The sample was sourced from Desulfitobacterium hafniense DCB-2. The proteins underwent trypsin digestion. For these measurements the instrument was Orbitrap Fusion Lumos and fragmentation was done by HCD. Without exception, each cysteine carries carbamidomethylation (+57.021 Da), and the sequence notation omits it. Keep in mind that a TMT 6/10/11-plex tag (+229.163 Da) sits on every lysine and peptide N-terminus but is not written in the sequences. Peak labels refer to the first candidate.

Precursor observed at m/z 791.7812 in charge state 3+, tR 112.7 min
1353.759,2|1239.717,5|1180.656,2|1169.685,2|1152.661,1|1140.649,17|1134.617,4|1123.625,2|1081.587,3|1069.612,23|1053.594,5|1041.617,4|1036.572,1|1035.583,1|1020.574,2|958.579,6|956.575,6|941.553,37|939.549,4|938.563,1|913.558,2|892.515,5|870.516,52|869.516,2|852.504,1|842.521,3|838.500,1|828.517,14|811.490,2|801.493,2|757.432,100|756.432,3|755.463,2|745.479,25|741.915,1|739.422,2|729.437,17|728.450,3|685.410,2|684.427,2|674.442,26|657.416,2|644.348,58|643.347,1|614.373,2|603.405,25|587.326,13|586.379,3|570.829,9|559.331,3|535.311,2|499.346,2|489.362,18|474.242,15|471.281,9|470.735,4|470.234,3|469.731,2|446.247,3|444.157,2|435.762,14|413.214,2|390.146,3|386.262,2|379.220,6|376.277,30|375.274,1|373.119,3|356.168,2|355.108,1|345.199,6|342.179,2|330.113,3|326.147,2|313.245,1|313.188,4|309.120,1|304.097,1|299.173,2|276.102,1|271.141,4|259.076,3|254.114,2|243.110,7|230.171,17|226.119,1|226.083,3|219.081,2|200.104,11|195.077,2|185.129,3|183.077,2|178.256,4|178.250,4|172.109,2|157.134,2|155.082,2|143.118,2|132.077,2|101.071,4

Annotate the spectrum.
101.07: imm(Q)
157.13: int. LA-CO
172.11: int. AQ-CO
185.13: int. LA
200.10: int. AQ
219.08: int. M[Oxidation]A
230.17: cleaved tag
243.11: int. NQ
271.14: int. AQA
276.10: int. QM[Oxidation]
299.17: int. QAV
313.19: int. LAQ
342.18: int. VNQ
345.20: b1+
376.28: y1+
390.15: int. NQM[Oxidation]
413.21: int. QAVN
446.25: a2+
474.24: b2+
489.36: y2+
559.33: a3+
586.38: y3-NH3+
587.33: b3+
603.41: y3+
644.35: b4+
657.42: y4-NH3+
674.44: y4+
728.45: y5-NH3+
729.44: a5+
739.42: b5-H2O+
745.48: y5+
757.43: b5+
828.52: y6-CH4SO+
842.52: a6+
852.50: b6-H2O+
870.52: b6+
892.52: y6+
913.56: a7+
941.55: b7+
956.58: y7-CH4SO+
1020.57: y7+
1041.62: a8+
1069.61: b8+
1123.63: b9-NH3+
1134.62: y8+
1140.65: b9+
1169.69: y9-CH4SO+
1239.72: b10+
1353.76: b11+

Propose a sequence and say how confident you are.
DEIGILAQAVNQM[Oxidation]AANLK, probability 0.99

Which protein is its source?
Methyl-accepting chemotaxis sensory transducer (Dhaf_1610, B8FPD3), residues 246 to 263.